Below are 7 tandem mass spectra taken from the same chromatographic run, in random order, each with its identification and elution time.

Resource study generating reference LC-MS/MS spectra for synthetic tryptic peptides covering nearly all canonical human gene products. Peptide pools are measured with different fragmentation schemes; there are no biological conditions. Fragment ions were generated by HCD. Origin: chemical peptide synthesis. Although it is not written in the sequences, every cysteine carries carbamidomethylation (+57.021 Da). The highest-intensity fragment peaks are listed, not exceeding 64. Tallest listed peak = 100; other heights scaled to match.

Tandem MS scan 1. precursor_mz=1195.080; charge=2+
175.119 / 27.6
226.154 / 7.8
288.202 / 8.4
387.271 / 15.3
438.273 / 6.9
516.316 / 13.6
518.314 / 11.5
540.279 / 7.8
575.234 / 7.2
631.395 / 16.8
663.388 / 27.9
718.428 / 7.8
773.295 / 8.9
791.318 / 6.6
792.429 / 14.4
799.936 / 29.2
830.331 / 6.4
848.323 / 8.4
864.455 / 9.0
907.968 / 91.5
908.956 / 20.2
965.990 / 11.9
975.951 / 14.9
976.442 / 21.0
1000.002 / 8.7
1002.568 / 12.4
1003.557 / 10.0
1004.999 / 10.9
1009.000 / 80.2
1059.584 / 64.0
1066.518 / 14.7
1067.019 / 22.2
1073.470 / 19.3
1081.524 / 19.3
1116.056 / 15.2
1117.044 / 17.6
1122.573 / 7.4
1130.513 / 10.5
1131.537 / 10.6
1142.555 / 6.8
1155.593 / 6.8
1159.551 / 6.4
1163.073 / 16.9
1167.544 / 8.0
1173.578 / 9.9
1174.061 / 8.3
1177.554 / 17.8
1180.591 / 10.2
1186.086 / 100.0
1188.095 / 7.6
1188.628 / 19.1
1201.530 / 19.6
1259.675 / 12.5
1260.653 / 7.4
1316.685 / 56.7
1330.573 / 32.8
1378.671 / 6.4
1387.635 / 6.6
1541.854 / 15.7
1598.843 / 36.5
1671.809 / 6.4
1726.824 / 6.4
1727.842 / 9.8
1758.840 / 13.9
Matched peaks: 175.119 -> y1+ | 226.154 -> int. PK | 288.202 -> y2+ | 387.271 -> y3+ | 516.316 -> y4+ | 540.279 -> int. PKGAEG | 575.234 -> b6+ | 663.388 -> y5+ | 773.295 -> b8-H2O+ | 791.318 -> b8+ | 792.429 -> y6+ | 799.936 -> y15++ | 830.331 -> b9-H2O+ | 848.323 -> b9+ | 864.455 -> y16++ | 907.968 -> y17++ | 1000.002 -> y19-H2O++ | 1002.568 -> y8+ | 1009.000 -> y19++ | 1059.584 -> y9+ | 1066.518 -> y20++ | 1067.019 -> y20++ M+1 | 1073.470 -> b11+ | 1116.056 -> y21++ | 1130.513 -> b12+ | 1159.551 -> y22++ | 1186.086 -> prec-H2O++ | 1188.628 -> y10+ | 1201.530 -> b13+ | 1259.675 -> y11+ | 1316.685 -> y12+ | 1330.573 -> b14+ | 1541.854 -> y14+ | 1598.843 -> y15+
Candidate sequences:
* ASVDSDSEGPKGAEGPIEFEVLR - very high, 99%
Recorded at 40.5 min

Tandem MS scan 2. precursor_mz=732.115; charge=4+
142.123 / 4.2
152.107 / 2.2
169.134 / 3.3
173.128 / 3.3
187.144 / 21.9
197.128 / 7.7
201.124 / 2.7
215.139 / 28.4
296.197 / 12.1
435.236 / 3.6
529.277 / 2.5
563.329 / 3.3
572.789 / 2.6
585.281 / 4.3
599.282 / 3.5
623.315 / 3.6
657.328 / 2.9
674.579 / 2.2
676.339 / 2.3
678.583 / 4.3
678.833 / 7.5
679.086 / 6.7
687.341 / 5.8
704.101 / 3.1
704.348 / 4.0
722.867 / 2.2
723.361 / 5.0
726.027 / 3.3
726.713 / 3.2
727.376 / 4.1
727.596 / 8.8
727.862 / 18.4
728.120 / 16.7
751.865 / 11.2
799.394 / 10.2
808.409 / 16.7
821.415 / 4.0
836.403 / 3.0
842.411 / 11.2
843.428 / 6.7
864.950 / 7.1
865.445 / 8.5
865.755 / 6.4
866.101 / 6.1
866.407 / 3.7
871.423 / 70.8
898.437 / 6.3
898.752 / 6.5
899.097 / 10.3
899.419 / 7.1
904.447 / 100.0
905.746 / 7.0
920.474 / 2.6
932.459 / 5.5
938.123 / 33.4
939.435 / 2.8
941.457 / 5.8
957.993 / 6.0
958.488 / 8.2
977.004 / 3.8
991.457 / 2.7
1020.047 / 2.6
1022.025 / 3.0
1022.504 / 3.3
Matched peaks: 173.128 -> int. TV-CO | 187.144 -> a2+ | 197.128 -> b2-H2O+ | 201.124 -> int. TV | 215.139 -> b2+ | 296.197 -> b3-H2O+ | 435.236 -> y3+ | 529.277 -> y8++ | 563.329 -> y4+ | 572.789 -> y9++ | 599.282 -> b10++ | 623.315 -> y10++ | 678.583 -> y22++++ | 678.833 -> y11-NH3++ | 687.341 -> y11++ | 727.376 -> y17+++ | 727.862 -> prec-NH3++++ | 751.865 -> y12++ | 799.394 -> y19+++ | 808.409 -> y13++ | 821.415 -> y6+ | 842.411 -> y20+++ | 864.950 -> y14++ | 865.445 -> y14++ M+1 | 871.423 -> y21+++ | 904.447 -> y22+++ | 920.474 -> y7+ | 938.123 -> y23+++ | 957.993 -> y15++ | 958.488 -> y15++ M+1 | 1022.025 -> y16++
Candidate sequences:
* LTVSESEHQWLLEQTSHVEEKPYR - very high, 99%
Recorded at 34.8 min

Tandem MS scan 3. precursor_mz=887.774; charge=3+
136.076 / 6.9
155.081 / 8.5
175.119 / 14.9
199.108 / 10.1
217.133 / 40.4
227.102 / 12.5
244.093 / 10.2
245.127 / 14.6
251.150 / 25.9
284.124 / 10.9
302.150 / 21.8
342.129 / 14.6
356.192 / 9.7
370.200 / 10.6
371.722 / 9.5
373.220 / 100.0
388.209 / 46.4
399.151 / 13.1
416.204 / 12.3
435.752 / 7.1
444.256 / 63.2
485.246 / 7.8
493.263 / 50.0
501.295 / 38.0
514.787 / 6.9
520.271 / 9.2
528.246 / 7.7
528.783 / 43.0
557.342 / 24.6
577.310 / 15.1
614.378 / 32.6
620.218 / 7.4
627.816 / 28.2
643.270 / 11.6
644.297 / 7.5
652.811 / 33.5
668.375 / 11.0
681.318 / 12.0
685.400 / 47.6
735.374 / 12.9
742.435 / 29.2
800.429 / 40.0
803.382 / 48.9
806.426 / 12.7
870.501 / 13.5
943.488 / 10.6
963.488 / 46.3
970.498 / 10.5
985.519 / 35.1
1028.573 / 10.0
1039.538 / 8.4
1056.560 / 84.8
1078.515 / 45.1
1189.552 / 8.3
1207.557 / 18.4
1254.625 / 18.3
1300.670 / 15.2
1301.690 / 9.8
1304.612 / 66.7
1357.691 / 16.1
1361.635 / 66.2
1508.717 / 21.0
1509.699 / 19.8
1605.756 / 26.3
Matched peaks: 136.076 -> Y immonium | 155.081 -> int. GP | 175.119 -> y1+ | 199.108 -> int. PT | 217.133 -> int. PF-CO | 227.102 -> int. PE | 244.093 -> int. QD | 245.127 -> int. PF | 251.150 -> b2+ | 284.124 -> int. DAP | 302.150 -> int. PFG | 342.129 -> int. PED | 356.192 -> y3-NH3+ | 370.200 -> b3-H2O+ | 371.722 -> b6++ | 373.220 -> y3+ | 388.209 -> b3+ | 399.151 -> int. GPED | 435.752 -> b7++ | 444.256 -> y4+ | 493.263 -> b8++ | 501.295 -> b4+ | 520.271 -> b9-NH3++ | 528.246 -> int. PFGPE | 528.783 -> b9++ | 557.342 -> y5+ | 577.310 -> b10++ | 614.378 -> b5+ | 620.218 -> int. PEDYD | 643.270 -> int. PFGPED | 644.297 -> y11-NH3++ | 652.811 -> y11++ | 668.375 -> y6-NH3+ | 681.318 -> y12++ | 685.400 -> y6+ | 742.435 -> b6+ | 800.429 -> y7+ | 803.382 -> y14++ | 870.501 -> b7+ | 963.488 -> y8+ | 985.519 -> b8+ | 1039.538 -> b9-NH3+ | 1056.560 -> b9+ | 1078.515 -> y9+ | 1189.552 -> y10-H2O+ | 1207.557 -> y10+ | 1300.670 -> b11+ | 1304.612 -> y11+ | 1357.691 -> b12+ | 1361.635 -> y12+ | 1605.756 -> y14+
Candidate sequences:
* LHHILQQDAPFGPEDYDQLAPTR - very high, 99%
Recorded at 37.2 min

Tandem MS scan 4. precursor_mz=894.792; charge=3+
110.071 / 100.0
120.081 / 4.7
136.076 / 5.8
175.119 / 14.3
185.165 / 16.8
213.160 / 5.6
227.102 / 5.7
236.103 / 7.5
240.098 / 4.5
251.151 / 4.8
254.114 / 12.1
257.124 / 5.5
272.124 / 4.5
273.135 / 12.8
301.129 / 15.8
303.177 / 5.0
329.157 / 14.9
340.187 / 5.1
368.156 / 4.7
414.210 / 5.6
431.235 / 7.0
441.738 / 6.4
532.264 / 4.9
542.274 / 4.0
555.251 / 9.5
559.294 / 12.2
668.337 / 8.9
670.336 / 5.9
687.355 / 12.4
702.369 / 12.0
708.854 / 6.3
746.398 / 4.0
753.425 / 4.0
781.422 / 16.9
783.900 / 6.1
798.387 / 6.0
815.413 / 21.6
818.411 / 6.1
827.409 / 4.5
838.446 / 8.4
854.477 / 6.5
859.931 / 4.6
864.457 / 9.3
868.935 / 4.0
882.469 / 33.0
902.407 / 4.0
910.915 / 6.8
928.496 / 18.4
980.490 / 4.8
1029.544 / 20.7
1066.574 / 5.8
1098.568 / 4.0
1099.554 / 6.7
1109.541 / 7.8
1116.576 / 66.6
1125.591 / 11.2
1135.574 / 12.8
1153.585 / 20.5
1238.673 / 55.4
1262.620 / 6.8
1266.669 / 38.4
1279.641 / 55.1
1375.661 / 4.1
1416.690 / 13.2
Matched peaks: 110.071 -> H immonium | 136.076 -> Y immonium | 175.119 -> y1+ | 227.102 -> int. PE | 251.151 -> int. LH | 254.114 -> int. PSS-H2O | 257.124 -> int. QQ | 272.124 -> int. PSS | 273.135 -> int. HY-CO | 301.129 -> int. HY | 303.177 -> y2+ | 329.157 -> b3+ | 340.187 -> int. PEL | 414.210 -> y3-NH3+ | 431.235 -> y3+ | 441.738 -> b8++ | 542.274 -> y4-NH3+ | 555.251 -> b5+ | 559.294 -> y4+ | 668.337 -> b6+ | 687.355 -> y5+ | 702.369 -> b13++ | 708.854 -> y11++ | 753.425 -> a7+ | 781.422 -> b7+ | 783.900 -> b14++ | 798.387 -> y6-NH3+ | 815.413 -> y6+ | 818.411 -> b15-H2O++ | 827.409 -> b15++ | 854.477 -> a8+ | 864.457 -> b8-H2O+ | 868.935 -> b16-H2O++ | 882.469 -> b8+ | 928.496 -> y7+ | 1029.544 -> y8+ | 1098.568 -> y9-H2O+ | 1099.554 -> y9-NH3+ | 1116.576 -> y9+ | 1125.591 -> a11+ | 1135.574 -> b11-H2O+ | 1153.585 -> b11+ | 1238.673 -> a12+ | 1262.620 -> y10-NH3+ | 1266.669 -> b12+ | 1279.641 -> y10+ | 1416.690 -> y11+
Candidate sequences:
* GDRPELLTPSSLHYSTLQQQQQR - very high, 99%
Recorded at 33.7 min

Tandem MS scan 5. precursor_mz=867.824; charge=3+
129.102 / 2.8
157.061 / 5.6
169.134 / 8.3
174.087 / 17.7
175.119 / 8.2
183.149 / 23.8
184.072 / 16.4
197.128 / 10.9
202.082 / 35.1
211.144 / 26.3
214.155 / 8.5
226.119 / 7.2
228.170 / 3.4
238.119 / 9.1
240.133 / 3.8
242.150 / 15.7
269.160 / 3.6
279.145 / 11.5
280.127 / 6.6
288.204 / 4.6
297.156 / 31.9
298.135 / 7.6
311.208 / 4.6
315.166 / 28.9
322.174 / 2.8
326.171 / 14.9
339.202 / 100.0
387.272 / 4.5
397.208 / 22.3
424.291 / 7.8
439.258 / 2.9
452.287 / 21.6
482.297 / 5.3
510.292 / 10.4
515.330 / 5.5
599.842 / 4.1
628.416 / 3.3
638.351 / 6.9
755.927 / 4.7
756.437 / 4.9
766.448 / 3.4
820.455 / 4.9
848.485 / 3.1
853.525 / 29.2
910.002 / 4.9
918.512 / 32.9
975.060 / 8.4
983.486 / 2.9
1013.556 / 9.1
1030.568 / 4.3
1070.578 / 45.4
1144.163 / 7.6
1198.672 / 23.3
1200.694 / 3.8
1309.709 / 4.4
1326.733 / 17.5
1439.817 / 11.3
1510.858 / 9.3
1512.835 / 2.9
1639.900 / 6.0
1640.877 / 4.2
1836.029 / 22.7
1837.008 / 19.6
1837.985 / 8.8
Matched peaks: 169.134 -> int. PV-CO | 174.087 -> a2+ | 175.119 -> y1+ | 183.149 -> int. IP-CO | 184.072 -> b2-H2O+ | 197.128 -> int. PV | 202.082 -> b2+ | 211.144 -> int. IP | 214.155 -> int. LQ-CO | 226.119 -> int. PQ | 242.150 -> int. LQ | 288.204 -> y2+ | 297.156 -> b3-H2O+ | 315.166 -> b3+ | 326.171 -> int. PVE | 339.202 -> int. PLQ | 387.272 -> y3+ | 397.208 -> int. PVEA | 439.258 -> int. LPVE | 452.287 -> int. IPLQ | 510.292 -> int. PVEAL | 515.330 -> y4+ | 599.842 -> y10++ | 628.416 -> y5+ | 638.351 -> int. PVEALQ | 755.927 -> y13++ | 766.448 -> b7+ | 820.455 -> y14++ | 853.525 -> y7+ | 910.002 -> y16-NH3++ | 918.512 -> y16++ | 975.060 -> y17++ | 1013.556 -> y8+ | 1030.568 -> y18-NH3++ | 1070.578 -> y9+ | 1144.163 -> y20++ | 1198.672 -> y10+ | 1200.694 -> y21++ | 1309.709 -> y11-NH3+ | 1326.733 -> y11+ | 1439.817 -> y12+ | 1510.858 -> y13+ | 1639.900 -> y14+ | 1836.029 -> y16+
Candidate sequences:
* NSIPLQLPVEALQKGCPQLQVLR - very high, 99%
Recorded at 50.8 min

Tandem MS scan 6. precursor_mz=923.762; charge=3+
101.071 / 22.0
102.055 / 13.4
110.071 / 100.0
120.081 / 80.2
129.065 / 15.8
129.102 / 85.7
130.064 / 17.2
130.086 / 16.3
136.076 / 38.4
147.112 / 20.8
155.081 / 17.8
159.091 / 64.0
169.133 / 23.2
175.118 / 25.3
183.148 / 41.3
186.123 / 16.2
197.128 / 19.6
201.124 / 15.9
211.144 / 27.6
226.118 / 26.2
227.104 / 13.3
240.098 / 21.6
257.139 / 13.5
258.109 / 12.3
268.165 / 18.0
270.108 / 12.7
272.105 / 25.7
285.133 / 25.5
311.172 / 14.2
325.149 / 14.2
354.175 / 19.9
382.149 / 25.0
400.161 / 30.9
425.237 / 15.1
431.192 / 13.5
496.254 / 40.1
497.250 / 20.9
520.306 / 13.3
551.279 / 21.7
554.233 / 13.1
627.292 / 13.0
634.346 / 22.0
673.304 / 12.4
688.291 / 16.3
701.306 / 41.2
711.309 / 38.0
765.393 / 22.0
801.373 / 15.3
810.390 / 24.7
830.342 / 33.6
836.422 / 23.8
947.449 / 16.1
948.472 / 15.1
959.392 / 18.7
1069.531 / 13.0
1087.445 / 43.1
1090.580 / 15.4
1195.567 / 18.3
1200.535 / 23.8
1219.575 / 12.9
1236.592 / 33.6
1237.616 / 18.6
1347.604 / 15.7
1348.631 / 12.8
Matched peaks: 101.071 -> Q immonium | 102.055 -> E immonium | 110.071 -> H immonium | 120.081 -> F immonium | 129.102 -> y1-H2O+ | 130.086 -> y1-NH3+ | 147.112 -> y1+ | 155.081 -> int. PG | 159.091 -> W immonium | 186.123 -> int. GK | 240.098 -> int. EQ-H2O | 257.139 -> a2+ | 258.109 -> int. EQ | 270.108 -> int. DPG | 285.133 -> b2+ | 382.149 -> b3-H2O+ | 400.161 -> b3+ | 431.192 -> int. PGFE | 520.306 -> y5+ | 554.233 -> b5+ | 634.346 -> y6+ | 673.304 -> a6+ | 688.291 -> int. PGFEEQ | 701.306 -> b6+ | 765.393 -> y7+ | 830.342 -> b7+ | 836.422 -> y8+ | 947.449 -> y9-NH3+ | 959.392 -> b8+ | 1087.445 -> b9+ | 1200.535 -> b10+ | 1219.575 -> y12-NH3+ | 1236.592 -> y12+ | 1347.604 -> b11+
Candidate sequences:
* HFDPGFEEQLFWGSQQAMNSGKTK - very high, 99%
Recorded at 43.8 min

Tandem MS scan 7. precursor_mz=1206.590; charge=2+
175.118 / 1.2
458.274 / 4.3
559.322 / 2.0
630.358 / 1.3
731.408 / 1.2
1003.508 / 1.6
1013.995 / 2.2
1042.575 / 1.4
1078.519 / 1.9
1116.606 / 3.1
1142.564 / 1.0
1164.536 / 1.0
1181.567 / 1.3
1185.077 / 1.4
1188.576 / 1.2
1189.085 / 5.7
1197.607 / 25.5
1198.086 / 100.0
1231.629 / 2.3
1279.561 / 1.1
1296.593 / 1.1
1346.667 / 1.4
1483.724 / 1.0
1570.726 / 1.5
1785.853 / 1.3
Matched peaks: 175.118 -> y1+ | 458.274 -> y4+ | 559.322 -> y5+ | 630.358 -> y6+ | 731.408 -> y7+ | 1003.508 -> y10+ | 1013.995 -> y20++ | 1078.519 -> y21++ | 1116.606 -> y11+ | 1142.564 -> y22++ | 1164.536 -> b11-NH3+ | 1181.567 -> b11+ | 1197.607 -> prec-H2O++ | 1198.086 -> prec-NH3++ | 1231.629 -> y12+ | 1279.561 -> b12-NH3+ | 1296.593 -> b12+ | 1346.667 -> y13+ | 1483.724 -> y14+ | 1570.726 -> y15+ | 1785.853 -> y17+
Candidate sequences:
* QKEAGLSQSHDDLSNATATPSVR - very high, 99%
Recorded at 23.5 min